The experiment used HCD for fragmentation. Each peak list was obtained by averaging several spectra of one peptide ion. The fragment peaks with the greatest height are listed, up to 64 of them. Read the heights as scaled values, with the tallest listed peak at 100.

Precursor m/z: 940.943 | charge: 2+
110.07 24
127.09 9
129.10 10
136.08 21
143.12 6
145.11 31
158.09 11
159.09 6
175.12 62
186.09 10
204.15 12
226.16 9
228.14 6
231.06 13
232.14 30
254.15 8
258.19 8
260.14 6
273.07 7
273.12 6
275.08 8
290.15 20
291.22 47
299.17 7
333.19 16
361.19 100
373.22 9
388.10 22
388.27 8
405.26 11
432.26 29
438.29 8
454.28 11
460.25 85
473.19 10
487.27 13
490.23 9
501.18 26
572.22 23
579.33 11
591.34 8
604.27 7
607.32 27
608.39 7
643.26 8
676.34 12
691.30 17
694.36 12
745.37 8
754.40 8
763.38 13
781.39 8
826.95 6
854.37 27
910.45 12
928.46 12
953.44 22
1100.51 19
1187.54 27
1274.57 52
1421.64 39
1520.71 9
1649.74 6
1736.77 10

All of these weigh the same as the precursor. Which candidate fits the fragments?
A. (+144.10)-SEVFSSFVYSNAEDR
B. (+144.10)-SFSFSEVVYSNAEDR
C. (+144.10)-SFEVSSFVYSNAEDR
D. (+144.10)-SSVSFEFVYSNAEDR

A, which is (+144.10)-SEVFSSFVYSNAEDR. b and y ions matched to peaks: 20 for A, 10 for B, 16 for C and 12 for D.

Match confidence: 0.99
Peak annotations:
175.12,y1
290.15,y2
490.23,y4
604.27,y5
691.30,y6
854.37,y7
953.44,y8
1100.51,y9
1187.54,y10
1274.57,y11
1421.64,y12
1520.71,y13
1649.74,y14
232.14,b1
361.19,b2
460.25,b3
607.32,b4
694.36,b5
781.39,b6
928.46,b7
158.09,y1-NH3
273.12,y2-NH3
676.34,b5-H2O
763.38,b6-H2O
910.45,b7-H2O
204.15,a1
333.19,a2
432.26,a3
579.33,a4
186.09,int(NA)
136.08,immonium Y
145.11,tag ion